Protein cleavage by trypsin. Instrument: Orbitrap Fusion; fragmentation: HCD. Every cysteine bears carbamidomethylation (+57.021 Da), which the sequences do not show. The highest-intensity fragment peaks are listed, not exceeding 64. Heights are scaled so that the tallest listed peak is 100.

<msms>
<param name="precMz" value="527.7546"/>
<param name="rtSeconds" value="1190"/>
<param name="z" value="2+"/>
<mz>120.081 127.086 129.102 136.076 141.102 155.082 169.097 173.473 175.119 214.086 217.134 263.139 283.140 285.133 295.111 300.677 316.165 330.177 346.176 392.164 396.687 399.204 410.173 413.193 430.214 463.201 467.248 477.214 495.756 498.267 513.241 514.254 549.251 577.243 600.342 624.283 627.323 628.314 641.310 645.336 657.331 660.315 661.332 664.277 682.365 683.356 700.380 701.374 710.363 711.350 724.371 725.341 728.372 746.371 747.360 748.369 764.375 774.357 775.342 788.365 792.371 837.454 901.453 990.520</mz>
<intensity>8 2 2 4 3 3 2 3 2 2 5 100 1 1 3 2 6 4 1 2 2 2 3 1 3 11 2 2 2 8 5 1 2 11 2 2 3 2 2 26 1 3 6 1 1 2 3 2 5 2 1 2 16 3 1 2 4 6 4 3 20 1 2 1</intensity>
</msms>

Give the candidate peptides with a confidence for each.
K[+114.0429]SPAFM[+15.9949]PF
Confidence in the match: 98%

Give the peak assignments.
y_2 263.139
b_5 645.336
b_6 792.371
b_6-CH4SO 728.372
PAFM[+15.9949] internal 463.201
imm(F) 120.081
b_4 498.267
PAF internal 316.165
y_6-CH4SO 661.332
b_6-H2O 774.357
b_2 330.177
b_6-NH3 775.342
a_6 764.375
b_5-H2O 627.323
FM[+15.9949] internal 295.111
PA-CO internal 141.102
y_3 410.173
PA internal 169.097
y_3-H2O 392.164
b_6^2 396.687
y_7-CH4SO 748.369
parent-CH4SO^2 495.756
b_5-NH3 628.314
y_3-CH4SO 346.176